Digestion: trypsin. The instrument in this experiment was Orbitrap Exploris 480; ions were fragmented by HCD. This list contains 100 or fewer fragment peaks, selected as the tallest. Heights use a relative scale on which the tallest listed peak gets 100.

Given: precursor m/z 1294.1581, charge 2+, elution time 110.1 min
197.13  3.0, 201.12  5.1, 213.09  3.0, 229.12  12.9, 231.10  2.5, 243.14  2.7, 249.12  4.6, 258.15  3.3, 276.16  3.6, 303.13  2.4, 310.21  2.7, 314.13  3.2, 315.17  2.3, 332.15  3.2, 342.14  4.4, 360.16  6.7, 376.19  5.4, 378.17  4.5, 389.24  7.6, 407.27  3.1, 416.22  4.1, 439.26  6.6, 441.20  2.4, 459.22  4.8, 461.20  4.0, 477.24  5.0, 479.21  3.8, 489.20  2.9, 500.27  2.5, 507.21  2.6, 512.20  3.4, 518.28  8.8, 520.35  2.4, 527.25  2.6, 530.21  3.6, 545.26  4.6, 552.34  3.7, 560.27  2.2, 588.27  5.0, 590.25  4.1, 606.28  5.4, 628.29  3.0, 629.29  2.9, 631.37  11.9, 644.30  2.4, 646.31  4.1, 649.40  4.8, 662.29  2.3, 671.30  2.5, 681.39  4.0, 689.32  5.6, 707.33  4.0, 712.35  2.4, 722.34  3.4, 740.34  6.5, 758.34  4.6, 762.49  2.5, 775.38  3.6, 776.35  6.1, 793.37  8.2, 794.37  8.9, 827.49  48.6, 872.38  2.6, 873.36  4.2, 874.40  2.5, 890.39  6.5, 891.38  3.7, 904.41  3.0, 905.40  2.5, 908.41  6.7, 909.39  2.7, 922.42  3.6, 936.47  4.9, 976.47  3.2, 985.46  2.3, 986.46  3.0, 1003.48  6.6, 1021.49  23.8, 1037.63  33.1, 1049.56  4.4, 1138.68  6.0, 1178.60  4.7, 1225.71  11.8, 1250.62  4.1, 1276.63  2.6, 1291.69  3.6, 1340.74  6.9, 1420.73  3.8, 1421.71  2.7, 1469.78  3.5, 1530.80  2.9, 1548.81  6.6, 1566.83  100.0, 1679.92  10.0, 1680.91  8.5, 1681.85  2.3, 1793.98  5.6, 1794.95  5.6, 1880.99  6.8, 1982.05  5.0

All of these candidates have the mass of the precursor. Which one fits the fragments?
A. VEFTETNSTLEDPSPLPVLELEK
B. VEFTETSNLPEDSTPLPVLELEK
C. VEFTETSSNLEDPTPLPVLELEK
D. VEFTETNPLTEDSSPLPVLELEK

Candidate B. Match counts for b and y ions: 15 for A, 23 for B, 16 for C and 13 for D.

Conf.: 0.99
Assignments: 1566.83 [y14] | 827.49 [y7] | 1037.63 [y9] | 1021.49 [b9] | 229.12 [b2] | 631.37 [y5] | 1225.71 [y11] | 1679.92 [y15] | 794.37 [b7] | 518.28 [y4] | 389.24 [y3] | 1340.74 [y12] | 1880.99 [y17] | 908.41 [b8] | 360.16 [internal EFT-H2O] | 1548.81 [y14-H2O] | 1003.48 [b9-H2O] | 439.26 [internal PVLE] | 890.39 [b8-H2O] | 776.35 [b7-H2O] | 1138.68 [y10] | 689.32 [b6-H2O] | 1793.98 [y16] | 606.28 [b5] | 376.19 [b3] | 201.12 [a2] | 588.27 [b5-H2O] | 1982.05 [y18] | 477.24 [b4] | 649.40 [internal PLPVLE] | 459.22 [b4-H2O] | 249.12 [internal FT] | 378.17 [internal EFT] | 416.22 [internal TSNL] | 707.33 [b6] | 479.21 [internal FTET] | 552.34 [internal PVLEL] | 891.38 [b8-NH3] | 276.16 [y2] | 530.21 [internal PEDST] | 1469.78 [y13] | 258.15 [y2-H2O] | 314.13 [internal TET-H2O] | 332.15 [internal TET] | 407.27 [internal PLPV] | 213.09 [internal TE-H2O] | 197.13 [internal PV] | 243.14 [internal LE] | 310.21 [internal LPV] | 507.21 [internal EFTE] | 500.27 [y4-H2O] | 231.10 [internal TE] | 520.35 [internal PLPVL] | 303.13 [internal TSN] | 315.17 [internal SNL]